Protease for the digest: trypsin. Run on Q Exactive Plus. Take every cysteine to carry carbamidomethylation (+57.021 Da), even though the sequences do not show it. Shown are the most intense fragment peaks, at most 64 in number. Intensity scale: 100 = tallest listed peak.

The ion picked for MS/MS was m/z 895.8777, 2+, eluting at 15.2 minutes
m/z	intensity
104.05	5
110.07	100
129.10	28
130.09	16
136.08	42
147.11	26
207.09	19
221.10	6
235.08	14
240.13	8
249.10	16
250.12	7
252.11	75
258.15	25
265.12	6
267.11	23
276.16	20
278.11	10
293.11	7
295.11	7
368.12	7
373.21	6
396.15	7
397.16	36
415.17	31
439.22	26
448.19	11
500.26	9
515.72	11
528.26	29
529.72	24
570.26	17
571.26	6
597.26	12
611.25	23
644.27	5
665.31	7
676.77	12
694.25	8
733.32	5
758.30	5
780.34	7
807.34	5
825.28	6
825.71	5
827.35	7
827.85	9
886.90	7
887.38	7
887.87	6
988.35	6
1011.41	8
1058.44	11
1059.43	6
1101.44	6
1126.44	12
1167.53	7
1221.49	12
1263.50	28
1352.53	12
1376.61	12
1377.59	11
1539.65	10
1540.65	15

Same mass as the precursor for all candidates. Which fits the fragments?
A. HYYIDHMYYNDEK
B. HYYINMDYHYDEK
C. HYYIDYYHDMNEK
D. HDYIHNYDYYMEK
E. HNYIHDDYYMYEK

Candidate E. Tally of matched b and y ions: 4 for A, 4 for B, 4 for C, 12 for D and 24 for E.

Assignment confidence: 99%
Ion assignments: 104.05 (immonium M); 110.07 (immonium H); 129.10 (y1-H2O); 130.09 (y1-NH3); 136.08 (immonium Y); 147.11 (y1); 235.08 (b2-NH3); 250.12 (internal NY-CO); 252.11 (b2); 258.15 (y2-H2O); 265.12 (internal YE-CO); 276.16 (y2); 278.11 (internal NY); 293.11 (internal YE); 295.11 (internal YM); 368.12 (internal HDD); 397.16 (b3-H2O); 415.17 (b3); 439.22 (y3); 448.19 (b7++); 500.26 (a4); 528.26 (b4); 529.72 (b8++); 570.26 (y4); 611.25 (b9++); 665.31 (b5); 676.77 (b10++); 733.32 (y5); 758.30 (b11++); 780.34 (b6); 827.35 (y12++); 827.85 (y12++ M+1); 1011.41 (y7); 1058.44 (b8); 1126.44 (y8); 1221.49 (b9); 1263.50 (y9); 1352.53 (b10); 1376.61 (y10); 1539.65 (y11); 1540.65 (y11 M+1)